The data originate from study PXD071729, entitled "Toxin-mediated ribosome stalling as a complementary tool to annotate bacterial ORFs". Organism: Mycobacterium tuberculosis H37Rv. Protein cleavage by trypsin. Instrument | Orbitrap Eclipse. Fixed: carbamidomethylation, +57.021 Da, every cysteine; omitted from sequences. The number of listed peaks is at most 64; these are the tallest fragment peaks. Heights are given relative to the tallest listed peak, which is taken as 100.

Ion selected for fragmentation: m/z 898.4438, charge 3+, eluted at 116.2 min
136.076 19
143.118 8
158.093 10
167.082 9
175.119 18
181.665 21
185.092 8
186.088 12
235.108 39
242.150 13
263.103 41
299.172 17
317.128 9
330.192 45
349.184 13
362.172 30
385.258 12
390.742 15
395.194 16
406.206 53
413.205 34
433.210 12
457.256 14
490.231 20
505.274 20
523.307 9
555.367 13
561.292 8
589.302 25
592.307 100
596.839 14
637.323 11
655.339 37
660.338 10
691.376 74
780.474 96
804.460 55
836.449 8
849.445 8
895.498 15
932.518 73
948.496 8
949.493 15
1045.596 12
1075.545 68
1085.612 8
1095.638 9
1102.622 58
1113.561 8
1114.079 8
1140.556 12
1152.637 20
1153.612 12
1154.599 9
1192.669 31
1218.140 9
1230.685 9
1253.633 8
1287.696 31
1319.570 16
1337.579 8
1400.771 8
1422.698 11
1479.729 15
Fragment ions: y1 +R = 175.12; y3 +SS = 349.18; y4 +G = 406.21; y5 +V = 505.27; y6 +S = 592.31; y7 +V = 691.38; y8 +L = 804.46; y9 +Q = 932.52; y10 +L = 1045.60; y10(2+) = 523.31; y11 +G = 1102.62; y12 +Q = 1230.69; y13 +G = 1287.70; b2 +DF = 263.10; b3 +V = 362.17; b4 +A = 433.21; b5 +G = 490.23; b6 +V = 589.30; b7 +A = 660.34; y1-17 = 158.09; a2 = 235.11; int GQ = 186.09; int LQ = 242.15; int VAQ = 299.17
Hits:
1) DFVAGVAQSCEELGQGLQLVSVGSSR (prob. 99%)
Modifications: only the fixed ones; Monoisotopic mass: 2692.3126 Da; Error: -1.1 ppm; Matched intensity: 52%; Bonds covered: 18 of 25; Precursor neutral mass: 2692.310 Da; Order not shown by the fragments: D1-F2, Q8-L13